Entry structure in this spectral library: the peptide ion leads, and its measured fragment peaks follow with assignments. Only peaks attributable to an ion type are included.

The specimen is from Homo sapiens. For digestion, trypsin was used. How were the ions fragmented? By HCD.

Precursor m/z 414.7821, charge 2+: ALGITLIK
(129.102;13) [y1-H2O]
(130.086;10) [y1-NH3]
(147.113;16) [y1]
(157.133;100) [a2]
(185.128;23) [b2]
(254.149;9) [int. GIT-H2O]
(260.196;23) [y2]
(272.159;17) [int. GIT]
(284.196;8) [int. LGI]
(373.281;11) [y3]
(385.244;22) [int. LGIT]
(474.328;12) [y4]
(644.433;78) [y6]
(757.514;5) [y7]
Match probability: 99%